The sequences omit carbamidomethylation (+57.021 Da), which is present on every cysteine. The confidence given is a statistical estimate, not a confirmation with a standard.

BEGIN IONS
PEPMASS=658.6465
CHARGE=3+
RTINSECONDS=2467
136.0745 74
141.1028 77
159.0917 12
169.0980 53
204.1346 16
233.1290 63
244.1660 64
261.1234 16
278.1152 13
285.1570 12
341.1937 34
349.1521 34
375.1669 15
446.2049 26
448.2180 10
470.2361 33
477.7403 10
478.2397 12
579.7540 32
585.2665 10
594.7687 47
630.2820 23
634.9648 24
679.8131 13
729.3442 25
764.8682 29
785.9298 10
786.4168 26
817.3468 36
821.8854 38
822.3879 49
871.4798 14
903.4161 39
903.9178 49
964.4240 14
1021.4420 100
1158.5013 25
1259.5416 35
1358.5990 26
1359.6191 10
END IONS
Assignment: APYNAVVTHGFTMDEHGK (very strong)
Formula: C87H128N24O27S | Theoretical neutral mass: 1972.9101 Da | Mass error: +3.8 ppm | Bond coverage: 15 of 17 | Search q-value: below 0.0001 | From protein: Isoleucine--tRNA ligase (ileS, P0C123) | Position in protein: 626-643 | Species: Brucella abortus | Order not fixed by the main ion series: T12-M13, G17-K18
Peak identities:
mz,ion
136.0745,immonium Y
141.1028,a2
169.0980,b2
204.1346,y2
233.1290,int PY-CO
261.1234,int PY
278.1152,int YN
285.1570,int NAV
341.1937,y3
349.1521,int YNA
375.1669,int PYN
446.2049,b4
448.2180,int YNAV
470.2361,y4
579.7540,y10++
585.2665,y5
630.2820,y11++
634.9648,y17+++
679.8131,y12++
729.3442,y13++
764.8682,y14++
817.3468,y7
821.8854,y15++
822.3879,y15++ iso1
903.4161,y16++
903.9178,y16++ iso1
964.4240,y8
1021.4420,y9
1158.5013,y10
1259.5416,y11
1358.5990,y12

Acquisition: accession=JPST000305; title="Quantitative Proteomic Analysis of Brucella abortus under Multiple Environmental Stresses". Organism(s): Brucella abortus. The sample: strain: 104-M; material: cells. Proteolysis was carried out with trypsin. Spectrometer: Q Exactive.